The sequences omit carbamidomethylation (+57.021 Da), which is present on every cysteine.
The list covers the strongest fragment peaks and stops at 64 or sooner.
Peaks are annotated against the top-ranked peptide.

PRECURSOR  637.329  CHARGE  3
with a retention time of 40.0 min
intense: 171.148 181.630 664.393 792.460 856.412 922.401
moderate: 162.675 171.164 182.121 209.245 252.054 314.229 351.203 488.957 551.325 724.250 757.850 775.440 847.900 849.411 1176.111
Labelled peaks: y3 +GFK at 351.20; y5 +SL at 551.33; y6 +I at 664.39; y7 +Q at 792.46; y15^2 at 856.41; b8 at 922.40; y7-NH3 at 775.44; y15-NH3^2 at 847.90; a2 at 171.15
Candidate peptides:
* VVDENHNNPVQISLGFK: strong
Chemical formula: C84H132N24O27; Theoretical neutral mass: 1908.9694 Da; Bond coverage: 6 of 16; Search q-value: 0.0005; Protein: GTPase-activating protein BEM3 (BEM3, P32873); Position in protein: 1025-1041; Taxon: Saccharomyces cerevisiae; Measured neutral mass: 1908.965 Da; Residues whose order the peaks leave open: D3-N8, P9-V10, S13-L14, G15-K17

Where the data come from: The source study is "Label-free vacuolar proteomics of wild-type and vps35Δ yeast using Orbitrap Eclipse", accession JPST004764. Organism of origin: Saccharomyces cerevisiae. Recorded for this sample: strain: BY4741; material: isolated vacuoles; genotype: vps35 deletion; time: stationary phase. Proteolysis: trypsin. Instrument used: Orbitrap Eclipse. Fragmentation used: HCD.